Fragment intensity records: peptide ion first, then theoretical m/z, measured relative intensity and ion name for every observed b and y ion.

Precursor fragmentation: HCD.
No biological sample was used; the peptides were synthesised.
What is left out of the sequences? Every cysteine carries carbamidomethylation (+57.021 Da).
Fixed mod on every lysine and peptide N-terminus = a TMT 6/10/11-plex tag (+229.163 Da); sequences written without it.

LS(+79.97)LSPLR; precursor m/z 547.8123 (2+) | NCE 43
- 175.119/100 (y1)
- 288.203/3 (y2)
- 343.254/28 (b1)
- 385.256/26 (y3)
- 472.288/13 (y4)
- 510.253/2 (b2)
- 585.372/15 (y5)
- 710.369/1 (b4)

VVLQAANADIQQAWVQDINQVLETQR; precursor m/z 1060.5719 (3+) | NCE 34
- 175.119/16 (y1)
- 303.178/9 (y2)
- 329.239/13 (b1)
- 404.225/57 (y3)
- 428.307/29 (b2)
- 533.268/46 (y4)
- 541.391/15 (b3)
- 646.352/45 (y5)
- 669.450/58 (b4)
- 740.487/66 (b5)
- 745.420/11 (y6)
- 811.524/49 (b6)
- 873.479/10 (y7)
- 925.567/17 (b7)
- 987.522/41 (y8)
- 996.604/36 (b8)
- 1100.606/32 (y9)
- 1111.631/100 (b9)
- 1215.633/44 (y10)
- 1224.715/60 (b10)
- 1343.691/42 (y11)
- 1352.774/15 (b11)
- 1442.760/28 (y12)
- 1628.839/11 (y13)

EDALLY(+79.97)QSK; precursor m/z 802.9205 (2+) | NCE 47
- 359.213/22 (b1)
- 376.276/14 (y1)
- 463.308/15 (y2)
- 474.240/100 (b2)
- 545.277/54 (b3)
- 591.366/6 (y3)
- 658.361/35 (b4)
- 771.445/11 (b5)
- 834.396/3 (y4)
- 947.480/1 (y5)

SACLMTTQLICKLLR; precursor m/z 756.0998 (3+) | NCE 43
- 175.119/74 (y1)
- 288.203/25 (y2)
- 317.202/41 (b1)
- 379.776/5 (y4^2)
- 388.239/34 (b2)
- 401.287/10 (y3)
- 459.791/4 (y5^2)
- 516.333/6 (y6^2)
- 548.270/95 (b3)
- 572.875/10 (y7^2)
- 636.905/5 (y8^2)
- 661.354/100 (b4)
- 687.429/10 (y9^2)
- 737.952/6 (y10^2)
- 758.545/7 (y4)
- 792.395/54 (b5)
- 803.473/6 (y11^2)
- 860.015/4 (y12^2)
- 893.442/22 (b6)
- 918.576/24 (y5)
- 933.506/4 (b12^2)
- 940.030/6 (y13^2)
- 975.549/5 (y14^2)
- 990.048/4 (b13^2)
- 994.490/10 (b7)
- 1031.660/19 (y6)
- 1046.590/8 (b14^2)
- 1122.548/12 (b8)
- 1144.744/13 (y7)
- 1235.633/6 (b9)
- 1272.802/8 (y8)
- 1373.850/9 (y9)
- 1474.898/8 (y10)
- 1605.938/5 (y11)

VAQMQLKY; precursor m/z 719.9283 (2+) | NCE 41
- 329.239/100 (b1)
- 400.276/60 (b2)
- 528.334/94 (b3)
- 539.339/75 (y2)
- 629.391/17 (b7^2)
- 652.423/40 (y3)
- 659.375/54 (b4)
- 780.482/29 (y4)
- 787.433/78 (b5)
- 900.517/31 (b6)
- 911.522/30 (y5)
- 1110.618/27 (y7)

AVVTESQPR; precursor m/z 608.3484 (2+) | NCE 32
- 175.119/25 (y1)
- 272.172/35 (y2)
- 301.207/69 (b1)
- 400.230/4 (y3)
- 400.276/62 (b2)
- 487.262/96 (y4)
- 499.344/52 (b3)
- 600.392/36 (b4)
- 616.305/11 (y5)
- 717.353/48 (y6)
- 729.434/100 (b5)
- 816.421/98 (y7)
- 915.489/79 (y8)
- 944.525/73 (b7)

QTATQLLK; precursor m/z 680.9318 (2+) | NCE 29
- 358.229/88 (b1)
- 376.276/99 (y1)
- 459.276/43 (b2)
- 489.360/58 (y2)
- 502.321/4 (y7^2)
- 530.314/47 (b3)
- 602.444/46 (y3)
- 631.361/34 (b4)
- 730.502/35 (y4)
- 759.420/45 (b5)
- 831.550/51 (y5)
- 872.504/62 (b6)
- 902.587/46 (y6)
- 985.588/71 (b7)
- 1003.635/100 (y7)